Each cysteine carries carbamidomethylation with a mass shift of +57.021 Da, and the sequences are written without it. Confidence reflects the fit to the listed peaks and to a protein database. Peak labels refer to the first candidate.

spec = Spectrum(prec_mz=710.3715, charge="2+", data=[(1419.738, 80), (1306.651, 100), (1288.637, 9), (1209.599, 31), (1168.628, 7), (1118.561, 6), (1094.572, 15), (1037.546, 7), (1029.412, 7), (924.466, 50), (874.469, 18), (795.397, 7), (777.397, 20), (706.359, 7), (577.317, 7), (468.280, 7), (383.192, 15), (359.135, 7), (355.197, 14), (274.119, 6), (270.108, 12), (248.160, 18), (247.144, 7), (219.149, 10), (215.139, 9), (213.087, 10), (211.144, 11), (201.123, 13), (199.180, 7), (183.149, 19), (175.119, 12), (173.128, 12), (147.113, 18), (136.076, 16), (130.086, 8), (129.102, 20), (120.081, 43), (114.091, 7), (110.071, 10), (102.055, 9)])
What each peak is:
147.113	y_1 +K
248.160	y_2 +T
577.317	y_5 +LTD
706.359	y_6 +E
777.397	y_7 +A
924.466	y_8 +F
1037.546	y_9 +I
1094.572	y_10 +G
1209.599	y_11 +D
1306.651	y_12 +P
211.144	b_2 +IP
383.192	b_4 +DG
129.102	y_1-H2O
130.086	y_1-NH3
1288.637	y_12-H2O
183.149	a_2
355.197	a_4
1419.738	precursor
213.087	int. PD
215.139	int. LT
270.108	int. PDG
102.055	E immonium
120.081	F immonium
Leading candidate: IPDGIFAELTDTK
Reliability: secure, 99%
Elemental formula: C64H102N14O22 | Theoretical neutral mass: 1418.7293 Da | Error: -0.6 ppm | Matched intensity: 77% | Cleavages seen: 10 of 12 | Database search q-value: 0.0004

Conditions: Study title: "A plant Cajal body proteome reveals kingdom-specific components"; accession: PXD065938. The sample was sourced from Nicotiana benthamiana. The sample: material: leaf nuclear fractions and isolated Cajal bodies; extract: fluorescence-activated sorted nuclei and particles, crosslink reversed; method: label-free, Orbitrap Exploris 480, top20 HCD; pooled peak list. The digesting enzyme was trypsin. These are deconvoluted peaks, so an ion of higher charge, the precursor included, can appear at its 1+ m/z.